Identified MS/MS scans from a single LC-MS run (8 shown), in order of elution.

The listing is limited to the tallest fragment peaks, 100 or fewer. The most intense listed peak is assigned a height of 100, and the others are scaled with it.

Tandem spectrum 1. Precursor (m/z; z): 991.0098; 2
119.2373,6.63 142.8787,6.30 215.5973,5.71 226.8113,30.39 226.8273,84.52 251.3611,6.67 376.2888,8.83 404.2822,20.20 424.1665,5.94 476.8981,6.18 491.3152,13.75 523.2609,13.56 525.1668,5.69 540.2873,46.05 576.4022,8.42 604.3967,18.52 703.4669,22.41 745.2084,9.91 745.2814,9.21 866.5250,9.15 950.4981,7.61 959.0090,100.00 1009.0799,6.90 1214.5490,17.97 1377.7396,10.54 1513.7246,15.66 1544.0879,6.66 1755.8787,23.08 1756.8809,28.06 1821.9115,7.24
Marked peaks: 540.2873 (y5), 404.2822 (b1), 491.3152 (b2), 604.3967 (b3), 703.4669 (b4), 866.5250 (b5), 523.2609 (y5-NH3), 1214.5490 (y11-CH4SO), 376.2888 (a1), 576.4022 (a3), 959.0090 (precursor-CH4SO++)
Candidate sequences:
  [+304.2071]-VSLVYGQM[+15.9949]NEPPGNR: very likely
Mods: a TMTpro tag on the N-terminus and oxidation on M8; Calculated monoisotopic mass: 1980.0060 Da; Neutral mass: 1980.005 Da; Order not fixed by the main ion series: G6-E10, P11-R15

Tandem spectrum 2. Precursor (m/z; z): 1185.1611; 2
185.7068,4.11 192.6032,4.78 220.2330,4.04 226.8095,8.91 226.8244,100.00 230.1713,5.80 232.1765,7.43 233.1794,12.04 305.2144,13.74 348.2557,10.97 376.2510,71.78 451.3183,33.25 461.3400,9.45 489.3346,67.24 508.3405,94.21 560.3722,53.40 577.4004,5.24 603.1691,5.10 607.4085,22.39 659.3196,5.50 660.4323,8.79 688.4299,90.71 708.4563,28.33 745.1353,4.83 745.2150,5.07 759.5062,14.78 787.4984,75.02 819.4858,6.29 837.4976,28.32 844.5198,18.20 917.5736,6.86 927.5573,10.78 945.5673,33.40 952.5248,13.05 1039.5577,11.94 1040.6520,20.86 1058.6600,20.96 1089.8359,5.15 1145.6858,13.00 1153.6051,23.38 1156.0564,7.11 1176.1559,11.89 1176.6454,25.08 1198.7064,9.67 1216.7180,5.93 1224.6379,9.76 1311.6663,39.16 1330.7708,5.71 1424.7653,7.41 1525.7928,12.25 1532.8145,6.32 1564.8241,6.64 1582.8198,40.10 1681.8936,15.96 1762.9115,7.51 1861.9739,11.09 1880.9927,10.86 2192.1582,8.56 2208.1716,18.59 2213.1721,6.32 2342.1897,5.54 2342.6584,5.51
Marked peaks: 451.3183 (y1), 508.3405 (y2), 607.4085 (y3), 708.4563 (y4), 837.4976 (y5), 952.5248 (y6), 1039.5577 (y7), 1153.6051 (y8), 1224.6379 (y9), 1311.6663 (y10), 1424.7653 (y11), 1525.7928 (y12), 1582.8198 (y13), 1681.8936 (y14), 1880.9927 (y16), 376.2510 (b1), 489.3346 (b2), 560.3722 (b3), 688.4299 (b4), 787.4984 (b5), 844.5198 (b6), 945.5673 (b7), 1058.6600 (b8), 1145.6858 (b9), 1216.7180 (b10), 1330.7708 (b11), 1532.8145 (b13), 1762.9115 (b15), 1861.9739 (b16), 819.4858 (y5-H2O), 1564.8241 (y13-H2O), 927.5573 (b7-H2O), 1198.7064 (b10-H2O), 348.2557 (a1), 461.3400 (a2), 660.4323 (a4), 759.5062 (a5), 917.5736 (a7), 1176.1559 (precursor-H2O++), 1176.6454 (precursor-NH3++), 305.2144 (whole tag)
Candidate sequences:
  [+304.2071]-AIAQVGTISANSDETVGK[+304.2071]: near certain
Mods: a TMTpro tag on the N-terminus and a TMTpro tag on K18; Calculated monoisotopic mass: 2368.3095 Da; Neutral mass: 2368.308 Da; Order not fixed by the main ion series: none

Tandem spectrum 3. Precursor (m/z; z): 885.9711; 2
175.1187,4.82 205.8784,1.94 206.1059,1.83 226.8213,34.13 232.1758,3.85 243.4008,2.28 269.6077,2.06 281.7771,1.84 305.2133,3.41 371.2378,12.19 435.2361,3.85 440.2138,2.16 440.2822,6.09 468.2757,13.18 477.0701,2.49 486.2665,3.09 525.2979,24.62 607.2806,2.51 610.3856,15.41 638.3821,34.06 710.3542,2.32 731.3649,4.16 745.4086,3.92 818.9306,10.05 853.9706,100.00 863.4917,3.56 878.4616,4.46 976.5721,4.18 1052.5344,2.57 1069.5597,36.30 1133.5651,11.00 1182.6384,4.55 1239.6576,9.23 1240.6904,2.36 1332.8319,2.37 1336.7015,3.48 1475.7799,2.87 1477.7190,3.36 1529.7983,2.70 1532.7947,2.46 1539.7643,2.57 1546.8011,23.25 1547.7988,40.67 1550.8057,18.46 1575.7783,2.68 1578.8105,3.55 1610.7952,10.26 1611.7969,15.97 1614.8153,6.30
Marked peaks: 175.1187 (y1), 435.2361 (y3), 607.2806 (y5), 1133.5651 (y10), 468.2757 (b1), 525.2979 (b2), 638.3821 (b3), 863.4917 (b5), 976.5721 (b6), 1336.7015 (b10), 371.2378 (y3-CH4SO), 486.2665 (y4-CH4SO), 731.3649 (y7-CH4SO), 1069.5597 (y10-CH4SO), 1182.6384 (y11-CH4SO), 1239.6576 (y12-CH4SO), 1578.8105 (b12-H2O), 440.2822 (a1), 610.3856 (a3), 853.9706 (precursor-CH4SO++), 305.2133 (whole tag)
Candidate sequences:
  [+304.2071]-YGIPQISTGDM[+15.9949]LR: near certain
Mods: a TMTpro tag on the N-terminus and oxidation on M11; Calculated monoisotopic mass: 1769.9307 Da; Neutral mass: 1769.928 Da; Order not fixed by the main ion series: P4-Q5, S7-T8, G9-D10, M11-L12

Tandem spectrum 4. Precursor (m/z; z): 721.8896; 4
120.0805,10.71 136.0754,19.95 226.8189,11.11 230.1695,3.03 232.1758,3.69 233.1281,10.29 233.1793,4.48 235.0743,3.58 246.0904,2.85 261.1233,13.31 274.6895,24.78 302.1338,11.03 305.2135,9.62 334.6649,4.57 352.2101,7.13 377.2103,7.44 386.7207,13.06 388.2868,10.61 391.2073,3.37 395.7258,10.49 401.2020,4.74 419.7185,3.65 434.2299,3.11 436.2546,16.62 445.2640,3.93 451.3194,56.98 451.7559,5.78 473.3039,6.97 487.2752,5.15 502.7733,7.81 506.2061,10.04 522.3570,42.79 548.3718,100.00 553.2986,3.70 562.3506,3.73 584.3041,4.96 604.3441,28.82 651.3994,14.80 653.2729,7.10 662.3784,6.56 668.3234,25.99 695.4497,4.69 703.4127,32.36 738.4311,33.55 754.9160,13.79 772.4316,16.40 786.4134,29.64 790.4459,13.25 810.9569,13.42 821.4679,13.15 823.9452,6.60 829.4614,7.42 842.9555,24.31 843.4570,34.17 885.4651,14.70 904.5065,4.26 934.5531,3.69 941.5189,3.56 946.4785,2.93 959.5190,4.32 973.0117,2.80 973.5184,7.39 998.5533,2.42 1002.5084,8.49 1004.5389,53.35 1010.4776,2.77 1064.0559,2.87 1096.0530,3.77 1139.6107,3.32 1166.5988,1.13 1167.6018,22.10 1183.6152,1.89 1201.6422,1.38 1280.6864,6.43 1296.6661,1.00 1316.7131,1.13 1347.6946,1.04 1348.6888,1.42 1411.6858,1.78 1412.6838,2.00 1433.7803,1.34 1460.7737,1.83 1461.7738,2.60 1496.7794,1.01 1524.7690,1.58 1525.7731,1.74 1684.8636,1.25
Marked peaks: 451.3194 (y1), 548.3718 (y2), 274.6895 (y2++), 553.2986 (b2), 668.3234 (b3), 1010.4776 (b7), 786.4134 (b9++), 842.9555 (b10++), 973.0117 (b12++), 1183.6152 (y7-NH3), 946.4785 (b7-CH4SO), 506.2061 (int PYMN), 653.2729 (int PYMNF), 662.3784 (int GGDK[+304.2071]), 120.0805 (imm. F), 136.0754 (imm. Y), 305.2135 (whole tag), 843.4570 (b10++ isotope)
Candidate sequences:
  [+304.2071]-TM[+15.9949]DIGGDK[+304.2071]ELPYMNFPK[+304.2071]: near certain
Mods: a TMTpro tag on the N-terminus, oxidation on M2, a TMTpro tag on K8 and a TMTpro tag on K17; Calculated monoisotopic mass: 2883.5332 Da; Neutral mass: 2883.529 Da; Order not fixed by the main ion series: T1-M2, I4-D7, K8-E9, P11-Y12, M13-F15

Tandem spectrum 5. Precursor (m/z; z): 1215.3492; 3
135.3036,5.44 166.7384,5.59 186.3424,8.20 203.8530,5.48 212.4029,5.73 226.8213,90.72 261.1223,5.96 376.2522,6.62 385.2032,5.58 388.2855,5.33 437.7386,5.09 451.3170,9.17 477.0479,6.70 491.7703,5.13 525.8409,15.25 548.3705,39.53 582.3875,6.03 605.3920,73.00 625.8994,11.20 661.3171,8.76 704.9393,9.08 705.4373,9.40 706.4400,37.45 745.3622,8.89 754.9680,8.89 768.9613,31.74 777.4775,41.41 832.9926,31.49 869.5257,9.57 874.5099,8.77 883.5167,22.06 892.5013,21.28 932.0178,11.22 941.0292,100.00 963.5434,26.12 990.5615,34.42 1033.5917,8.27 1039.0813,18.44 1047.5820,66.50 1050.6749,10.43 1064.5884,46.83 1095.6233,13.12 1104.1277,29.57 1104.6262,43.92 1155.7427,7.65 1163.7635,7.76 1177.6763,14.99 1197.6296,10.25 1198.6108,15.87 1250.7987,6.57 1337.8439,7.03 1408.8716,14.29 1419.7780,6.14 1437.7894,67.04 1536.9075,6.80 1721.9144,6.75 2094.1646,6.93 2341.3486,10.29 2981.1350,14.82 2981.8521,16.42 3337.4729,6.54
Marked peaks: 451.3170 (y1), 548.3705 (y2), 605.3920 (y3), 706.4400 (y4), 777.4775 (y5), 892.5013 (y6), 963.5434 (y7), 1064.5884 (y8), 1177.6763 (y9), 1437.7894 (y11), 1197.6296 (y20++), 376.2522 (b1), 1050.6749 (b4), 525.8409 (b4++), 1163.7635 (b5), 582.3875 (b5++), 1250.7987 (b6), 625.8994 (b6++), 1337.8439 (b7), 1408.8716 (b8), 704.9393 (b8++), 1536.9075 (b9), 768.9613 (b9++), 832.9926 (b10++), 883.5167 (b11++), 941.0292 (b12++), 990.5615 (b13++), 2094.1646 (b14), 1047.5820 (b14++), 1104.1277 (b15++), 1419.7780 (y11-H2O), 932.0178 (b12-H2O++), 1039.0813 (b14-NH3++), 1095.6233 (b15-NH3++), 261.1223 (int PY), 661.3171 (int PYITAD), 705.4373 (b8++ isotope), 1104.6262 (b15++ isotope)
Candidate sequences:
  [+304.2071]-AK[+304.2071]IELSSAQQTDVNLPYITADATGPK[+304.2071]: near certain
Mods: a TMTpro tag on the N-terminus, a TMTpro tag on K2 and a TMTpro tag on K26; Calculated monoisotopic mass: 3643.0290 Da; Neutral mass: 3643.026 Da; Order not fixed by the main ion series: K2-E4, P16-Y17

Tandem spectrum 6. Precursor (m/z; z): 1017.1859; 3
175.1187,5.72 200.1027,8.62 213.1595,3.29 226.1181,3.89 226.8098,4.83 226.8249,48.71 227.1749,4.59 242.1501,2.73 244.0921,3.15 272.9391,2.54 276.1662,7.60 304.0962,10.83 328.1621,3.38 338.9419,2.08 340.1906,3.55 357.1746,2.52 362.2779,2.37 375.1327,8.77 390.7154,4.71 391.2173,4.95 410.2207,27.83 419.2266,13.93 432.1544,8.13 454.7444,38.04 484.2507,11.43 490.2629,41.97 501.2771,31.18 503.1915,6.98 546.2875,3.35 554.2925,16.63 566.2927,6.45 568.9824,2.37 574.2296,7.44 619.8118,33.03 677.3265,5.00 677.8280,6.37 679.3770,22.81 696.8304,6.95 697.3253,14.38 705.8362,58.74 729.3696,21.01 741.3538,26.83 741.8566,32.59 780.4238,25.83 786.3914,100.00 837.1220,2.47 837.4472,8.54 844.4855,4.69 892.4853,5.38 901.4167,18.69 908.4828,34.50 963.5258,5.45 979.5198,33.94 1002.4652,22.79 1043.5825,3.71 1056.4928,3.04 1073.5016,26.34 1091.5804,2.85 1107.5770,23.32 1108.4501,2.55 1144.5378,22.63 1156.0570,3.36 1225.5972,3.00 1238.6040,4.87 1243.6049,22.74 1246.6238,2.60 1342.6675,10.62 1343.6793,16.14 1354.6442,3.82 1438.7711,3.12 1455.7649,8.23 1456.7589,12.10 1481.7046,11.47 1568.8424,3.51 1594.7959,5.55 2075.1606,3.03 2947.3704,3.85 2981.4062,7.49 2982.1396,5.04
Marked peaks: 175.1187 (y1), 276.1662 (y2), 501.2771 (y4), 729.3696 (y6), 786.3914 (y7), 901.4167 (y8), 1002.4652 (y9), 1073.5016 (y10), 1144.5378 (y11), 1243.6049 (y12), 1342.6675 (y13), 1455.7649 (y14), 1568.8424 (y15), 566.2927 (b2), 679.3770 (b3), 780.4238 (b4), 837.4472 (b5), 908.4828 (b6), 979.5198 (b7), 1107.5770 (b8), 1481.7046 (b12), 1594.7959 (b13), 484.2507 (y4-NH3), 1225.5972 (y12-H2O), 844.4855 (b6-CH4SO), 1043.5825 (b8-CH4SO), 200.1027 (int AQ), 213.1595 (int LV), 226.1181 (int PQ), 227.1749 (int IL), 242.1501 (int GAI), 244.0921 (int DGA), 304.0962 (int MDG), 328.1621 (int GAAQ), 357.1746 (int DGAI), 375.1327 (int QMD), 432.1544 (int QMDG), 1343.6793 (y13 isotope), 1456.7589 (y14 isotope)
Candidate sequences:
  [+304.2071]-NM[+15.9949]ITGAAQMDGAILVVAATDGPMPQTR: near certain
Mods: a TMTpro tag on the N-terminus and oxidation on M2; Calculated monoisotopic mass: 3048.5367 Da; Neutral mass: 3048.536 Da; Order not fixed by the main ion series: N1-M2, M9-A12, P22-M23, P24-Q25

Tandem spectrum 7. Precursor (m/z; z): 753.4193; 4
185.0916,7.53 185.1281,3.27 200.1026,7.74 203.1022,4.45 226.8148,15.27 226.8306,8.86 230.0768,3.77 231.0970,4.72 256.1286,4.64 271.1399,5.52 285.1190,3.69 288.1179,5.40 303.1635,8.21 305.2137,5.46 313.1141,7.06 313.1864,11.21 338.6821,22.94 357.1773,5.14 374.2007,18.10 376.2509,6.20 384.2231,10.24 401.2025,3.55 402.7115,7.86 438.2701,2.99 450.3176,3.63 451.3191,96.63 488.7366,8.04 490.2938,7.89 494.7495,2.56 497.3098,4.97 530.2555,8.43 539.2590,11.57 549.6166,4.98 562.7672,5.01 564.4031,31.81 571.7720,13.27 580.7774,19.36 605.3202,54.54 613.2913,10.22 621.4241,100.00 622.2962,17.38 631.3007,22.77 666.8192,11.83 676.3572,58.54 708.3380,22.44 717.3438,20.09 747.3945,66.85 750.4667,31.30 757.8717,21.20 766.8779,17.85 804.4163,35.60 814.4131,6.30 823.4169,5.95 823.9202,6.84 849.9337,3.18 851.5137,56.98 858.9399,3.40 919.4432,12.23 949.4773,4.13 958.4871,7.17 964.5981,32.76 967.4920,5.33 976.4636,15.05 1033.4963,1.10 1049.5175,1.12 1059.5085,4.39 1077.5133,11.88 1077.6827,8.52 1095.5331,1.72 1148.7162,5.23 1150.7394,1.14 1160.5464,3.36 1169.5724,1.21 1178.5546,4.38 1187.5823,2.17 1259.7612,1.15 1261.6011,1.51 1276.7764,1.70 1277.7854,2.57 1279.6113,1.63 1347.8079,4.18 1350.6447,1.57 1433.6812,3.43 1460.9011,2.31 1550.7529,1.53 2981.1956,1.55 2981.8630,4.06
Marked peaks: 451.3191 (y1), 564.4031 (y2), 621.4241 (y3), 750.4667 (y4), 851.5137 (y5), 964.5981 (y6), 1077.6827 (y7), 1148.7162 (y8), 1276.7764 (y9), 1347.8079 (y10), 1460.9011 (y11), 376.2509 (b1), 490.2938 (b2), 605.3202 (b3), 676.3572 (b4), 747.3945 (b5), 804.4163 (b6), 919.4432 (b7), 976.4636 (b8), 1077.5133 (b9), 1178.5546 (b10), 1279.6113 (b11), 1350.6447 (b12), 1550.7529 (b14), 1259.7612 (y9-NH3), 1059.5085 (b9-H2O), 1160.5464 (b10-H2O), 1261.6011 (b11-H2O), 1433.6812 (b13-H2O), 1049.5175 (a9), 185.0916 (int TT-H2O), 185.1281 (int LA), 200.1026 (int AQ), 203.1022 (int TT), 230.0768 (int ND), 231.0970 (int TE), 271.1399 (int AQA), 288.1179 (int TEG), 313.1864 (int LAQ), 384.2231 (int LAQA), 401.2025 (int ITEG), 305.2137 (whole tag), 1277.7854 (y9 isotope)
Candidate sequences:
  [+304.2071]-ANDAAGDGTTTATVLAQAIITEGLK[+304.2071]: near certain
Mods: a TMTpro tag on the N-terminus and a TMTpro tag on K25; Calculated monoisotopic mass: 3009.6479 Da; Neutral mass: 3009.648 Da; Order not fixed by the main ion series: T13-V14

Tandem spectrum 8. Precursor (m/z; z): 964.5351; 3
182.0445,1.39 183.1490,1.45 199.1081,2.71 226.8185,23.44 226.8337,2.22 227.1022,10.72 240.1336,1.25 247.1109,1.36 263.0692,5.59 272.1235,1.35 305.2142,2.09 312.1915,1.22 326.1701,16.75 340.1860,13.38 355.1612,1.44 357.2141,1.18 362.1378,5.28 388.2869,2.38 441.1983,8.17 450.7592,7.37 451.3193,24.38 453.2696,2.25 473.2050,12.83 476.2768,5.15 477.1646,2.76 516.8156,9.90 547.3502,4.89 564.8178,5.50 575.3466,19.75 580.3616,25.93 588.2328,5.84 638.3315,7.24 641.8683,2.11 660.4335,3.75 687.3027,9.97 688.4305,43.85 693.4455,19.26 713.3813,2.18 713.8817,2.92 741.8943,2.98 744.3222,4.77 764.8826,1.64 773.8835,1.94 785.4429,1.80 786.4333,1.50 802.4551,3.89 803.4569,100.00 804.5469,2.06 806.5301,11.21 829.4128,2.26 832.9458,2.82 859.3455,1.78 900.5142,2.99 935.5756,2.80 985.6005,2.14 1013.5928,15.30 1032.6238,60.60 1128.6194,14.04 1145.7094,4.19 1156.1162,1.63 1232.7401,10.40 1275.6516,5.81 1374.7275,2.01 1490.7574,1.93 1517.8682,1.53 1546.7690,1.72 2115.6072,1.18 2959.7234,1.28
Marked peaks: 451.3193 (y1), 580.3616 (y2), 693.4455 (y3), 806.5301 (y4), 935.5756 (y5), 1032.6238 (y6), 516.8156 (y6++), 1145.7094 (y7), 1232.7401 (y8), 1517.8682 (y11), 476.2768 (b2), 575.3466 (b3), 688.4305 (b4), 803.4569 (b5), 900.5142 (b6), 1013.5928 (b7), 1128.6194 (b8), 1275.6516 (b9), 1374.7275 (b10), 1546.7690 (b12), 785.4429 (b5-H2O), 786.4333 (b5-NH3), 547.3502 (a3), 660.4335 (a4), 985.6005 (a7), 199.1081 (int PE-CO), 227.1022 (int PE), 247.1109 (int M[+15.9949]V), 263.0692 (int DM[+15.9949]), 272.1235 (int VDG), 326.1701 (int IDP), 340.1860 (int LPE), 362.1378 (int DM[+15.9949]V), 441.1983 (int DPLD), 453.2696 (int LPEL), 473.2050 (int PLDM[+15.9949]), 477.1646 (int DM[+15.9949]VD), 687.3027 (int PLDM[+15.9949]VD), 305.2142 (whole tag)
Candidate sequences:
  [+304.2071]-GNVIDPLDM[+15.9949]VDGISLPELLEK[+304.2071]: near certain
Mods: a TMTpro tag on the N-terminus, oxidation on M9 and a TMTpro tag on K21; Calculated monoisotopic mass: 2890.5859 Da; Neutral mass: 2890.583 Da; Order not fixed by the main ion series: G1-N2, D11-G12

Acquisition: Peptides were generated by digestion with trypsin. Instrument used: Orbitrap Fusion Lumos.